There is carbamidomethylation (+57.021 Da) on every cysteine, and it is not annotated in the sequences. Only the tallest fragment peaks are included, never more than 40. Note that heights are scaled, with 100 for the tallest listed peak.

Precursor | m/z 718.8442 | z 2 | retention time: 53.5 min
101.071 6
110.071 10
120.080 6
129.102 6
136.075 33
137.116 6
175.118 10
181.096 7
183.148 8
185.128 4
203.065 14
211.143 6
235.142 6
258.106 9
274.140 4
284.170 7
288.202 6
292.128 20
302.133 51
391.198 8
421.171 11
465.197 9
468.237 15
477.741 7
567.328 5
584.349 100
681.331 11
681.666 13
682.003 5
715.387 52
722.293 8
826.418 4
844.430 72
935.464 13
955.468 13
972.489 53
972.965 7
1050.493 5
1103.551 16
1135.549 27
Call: SDVYQEMPAQLR - 99%
Error: -1.9 ppm | Explained intensity: 77% | Bond coverage: 8 of 11 | Protein's organism: Homo sapiens
Identified fragments: 101.071 imm(Q), 136.075 imm(Y), 175.118 y1, 203.065 b2, 258.106 int QE, 274.140 a3, 288.202 y2, 292.128 int YQ, 302.133 b3, 391.198 int VYQ, 421.171 int YQE, 465.197 b4, 477.741 y8-H2O^2, 567.328 y5-NH3, 584.349 y5, 715.387 y6, 722.293 b6, 826.418 y7-H2O, 844.430 y7, 955.468 y8-NH3, 972.489 y8, 1135.549 y9

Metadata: Taxonomy: Homo sapiens. Sample details: extract: whole proteome; method: triplex SILAC (light/medium/heavy), basic reversed-phase fractionation, Q Exactive; silac mix: light lenalidomide 1 uM, medium lenalidomide 10 uM, heavy DMSO; fraction: 18. Fragmentation was carried out by HCD.